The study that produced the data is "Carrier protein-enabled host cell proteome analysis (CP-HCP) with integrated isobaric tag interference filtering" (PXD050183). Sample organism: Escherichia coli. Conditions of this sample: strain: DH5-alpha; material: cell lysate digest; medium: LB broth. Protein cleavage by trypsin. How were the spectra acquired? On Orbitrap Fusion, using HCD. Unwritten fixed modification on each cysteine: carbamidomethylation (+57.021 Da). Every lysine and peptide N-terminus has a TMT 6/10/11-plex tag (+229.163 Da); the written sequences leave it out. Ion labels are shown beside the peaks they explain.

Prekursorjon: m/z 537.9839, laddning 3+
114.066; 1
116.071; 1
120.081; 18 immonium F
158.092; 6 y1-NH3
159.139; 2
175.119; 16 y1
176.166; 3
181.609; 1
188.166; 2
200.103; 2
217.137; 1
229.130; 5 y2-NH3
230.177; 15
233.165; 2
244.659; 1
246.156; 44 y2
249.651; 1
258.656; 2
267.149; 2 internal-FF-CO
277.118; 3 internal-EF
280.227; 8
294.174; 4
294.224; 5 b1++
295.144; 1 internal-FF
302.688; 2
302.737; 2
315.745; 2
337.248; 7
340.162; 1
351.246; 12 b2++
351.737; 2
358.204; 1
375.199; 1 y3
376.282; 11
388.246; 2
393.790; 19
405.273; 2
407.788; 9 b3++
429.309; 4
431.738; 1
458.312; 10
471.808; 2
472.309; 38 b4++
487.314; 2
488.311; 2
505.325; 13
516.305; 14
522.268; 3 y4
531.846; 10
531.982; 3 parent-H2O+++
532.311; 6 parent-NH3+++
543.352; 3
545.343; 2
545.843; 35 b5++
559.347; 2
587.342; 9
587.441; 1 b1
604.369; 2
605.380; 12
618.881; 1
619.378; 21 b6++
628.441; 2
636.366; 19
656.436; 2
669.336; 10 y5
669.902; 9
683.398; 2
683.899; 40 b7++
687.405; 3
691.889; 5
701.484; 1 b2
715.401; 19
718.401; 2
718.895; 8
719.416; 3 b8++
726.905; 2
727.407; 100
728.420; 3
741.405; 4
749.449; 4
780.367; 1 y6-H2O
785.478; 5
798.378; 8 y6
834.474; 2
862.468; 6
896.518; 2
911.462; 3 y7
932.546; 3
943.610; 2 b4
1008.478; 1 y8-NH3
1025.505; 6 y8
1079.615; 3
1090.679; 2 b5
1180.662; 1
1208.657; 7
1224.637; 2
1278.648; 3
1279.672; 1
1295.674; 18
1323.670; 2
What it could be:
#1 KNIEFFEAR, probability 0.99
Elemental formula: C69[13C]8H120N16[15N]2O19
Calculated mass: 1610.9186 Da
Precursor mass error: +7.0 ppm
Intensity explained: 42%
Backbone bonds with an ion: 8 of 8
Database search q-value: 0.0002
Observed mass: 1610.930 Da
Order taken from the database: none